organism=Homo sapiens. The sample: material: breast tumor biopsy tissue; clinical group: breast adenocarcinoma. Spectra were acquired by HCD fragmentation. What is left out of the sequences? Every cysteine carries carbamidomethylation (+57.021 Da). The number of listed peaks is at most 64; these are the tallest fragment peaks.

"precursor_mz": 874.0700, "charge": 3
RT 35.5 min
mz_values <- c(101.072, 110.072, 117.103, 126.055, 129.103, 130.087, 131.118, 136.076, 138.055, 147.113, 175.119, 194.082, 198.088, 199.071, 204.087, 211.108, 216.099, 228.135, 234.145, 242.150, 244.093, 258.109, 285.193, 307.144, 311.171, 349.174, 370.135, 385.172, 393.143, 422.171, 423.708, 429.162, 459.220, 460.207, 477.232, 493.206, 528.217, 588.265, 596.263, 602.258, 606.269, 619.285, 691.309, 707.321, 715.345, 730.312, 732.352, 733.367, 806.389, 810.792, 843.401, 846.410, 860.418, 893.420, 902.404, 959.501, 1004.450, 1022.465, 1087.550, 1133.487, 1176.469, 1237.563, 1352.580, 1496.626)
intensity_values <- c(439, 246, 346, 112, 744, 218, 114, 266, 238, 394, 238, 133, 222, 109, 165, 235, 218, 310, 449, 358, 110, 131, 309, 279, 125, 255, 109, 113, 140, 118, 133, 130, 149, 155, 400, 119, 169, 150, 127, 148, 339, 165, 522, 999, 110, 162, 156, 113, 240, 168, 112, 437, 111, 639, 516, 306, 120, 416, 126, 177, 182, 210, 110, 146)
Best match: (ac)-QWKVDNALQSGNSQESVTEQDSK (0.90)
Molecular formula: C108H170N32O44
Intensity explained: 43%
Backbone bonds with an ion: 10 of 22
Neutral mass: 2619.188 Da
Order not fixed by the main ion series: Q1-N12, S13-Q14
Interpreted peaks:
* 101.072 = immonium Q
* 129.103 = y(1)-H2O
* 130.087 = y(1)-NH3
* 147.113 = y(1)
* 234.145 = y(2)
* 349.174 = y(3)
* 459.220 = y(4)-H2O
* 460.207 = y(4)-NH3
* 477.232 = y(4)
* 588.265 = y(5)-H2O
* 606.269 = y(5)
* 619.285 = y(11)^2+
* 707.321 = y(6)
* 806.389 = y(7)
* 893.420 = y(8)
* 1004.450 = y(9)-H2O
* 1022.465 = y(9)
* 1133.487 = y(10)-NH3
* 1237.563 = y(11)